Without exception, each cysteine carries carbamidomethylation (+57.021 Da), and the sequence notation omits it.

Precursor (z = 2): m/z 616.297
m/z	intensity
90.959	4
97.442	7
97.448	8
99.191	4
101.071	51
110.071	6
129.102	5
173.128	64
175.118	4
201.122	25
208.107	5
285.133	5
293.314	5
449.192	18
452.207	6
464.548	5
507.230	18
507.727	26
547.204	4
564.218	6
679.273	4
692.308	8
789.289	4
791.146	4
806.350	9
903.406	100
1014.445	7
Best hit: TVQPNKDNCR
ID confidence: high
Modified residues: only the fixed ones | Calculated monoisotopic mass: 1230.5775 Da | Matched intensity: 83% | Bonds covered: 7 of 9 | Organism: Mus musculus
Annotated peaks:
90.959	4	?
97.442	7	?
97.448	8	?
99.191	4	?
101.071	51	imm Q
110.071	6	?
129.102	5	?
173.128	64	a2
175.118	4	y1
201.122	25	b2
208.107	5	?
285.133	5	?
293.314	5	?
449.192	18	y3
452.207	6	y7++
464.548	5	?
507.230	18	y8-H2O++
507.727	26	y8-NH3++
547.204	4	?
564.218	6	y4
679.273	4	?
692.308	8	y5
789.289	4	?
791.146	4	?
806.350	9	y6
903.406	100	y7
1014.445	7	y8-NH3

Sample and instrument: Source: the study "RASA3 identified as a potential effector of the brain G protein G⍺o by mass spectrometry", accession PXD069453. The sample under study is from Mus musculus. Conditions of this sample: material: whole brain lysate immunoprecipitate; treatment: anti-Gαo IP, GTPγS; dose: 100 µM nucleotide; extract: gel plug in-gel tryptic digest. Digestion enzyme: trypsin. Mass spectrometer Q Exactive Plus, fragmentation HCD.